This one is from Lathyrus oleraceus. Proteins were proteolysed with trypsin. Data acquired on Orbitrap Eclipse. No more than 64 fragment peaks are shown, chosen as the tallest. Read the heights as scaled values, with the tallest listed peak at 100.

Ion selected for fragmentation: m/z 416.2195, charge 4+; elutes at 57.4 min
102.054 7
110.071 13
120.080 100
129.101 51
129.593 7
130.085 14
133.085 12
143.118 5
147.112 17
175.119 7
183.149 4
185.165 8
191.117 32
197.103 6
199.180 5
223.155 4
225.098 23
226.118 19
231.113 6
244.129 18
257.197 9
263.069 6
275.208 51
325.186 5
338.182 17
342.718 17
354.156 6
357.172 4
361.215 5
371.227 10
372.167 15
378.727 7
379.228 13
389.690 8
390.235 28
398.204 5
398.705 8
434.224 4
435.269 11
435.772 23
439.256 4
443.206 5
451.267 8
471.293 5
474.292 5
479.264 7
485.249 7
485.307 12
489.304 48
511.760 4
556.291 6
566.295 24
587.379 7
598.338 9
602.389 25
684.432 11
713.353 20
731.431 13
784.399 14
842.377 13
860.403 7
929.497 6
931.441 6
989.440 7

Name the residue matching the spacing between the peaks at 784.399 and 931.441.
A residue mass of 147.035, that of methionine (M) with oxidation, matches the observed gap of 147.042.

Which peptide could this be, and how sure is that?
  AFSHLLDM(ox)ELVDKK - near certain, 99%

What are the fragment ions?
y1 (147.112); y2 (275.208); y3 (390.235); y4 (489.304); y5 (602.389); y6 (731.431); b4 (443.206); b5 (556.291); b7 (784.399); b8 (931.441); y1-H2O (129.101); y1-NH3 (130.085); y2-H2O (257.197); y2-NH3++ (129.593); y4-H2O (471.293); y8-CH4SO (929.497); a2 (191.117); internal-SH-CO (197.103); internal-SH (225.098); internal-DK (244.129); internal-DM(ox) (263.069); internal-SHL (338.182); internal-FSH-H2O (354.156); internal-FSH (372.167); internal-SHLL (451.267); internal-HLLD (479.264); internal-FSHL (485.249); immonium E (102.054); immonium H (110.071); immonium F (120.080)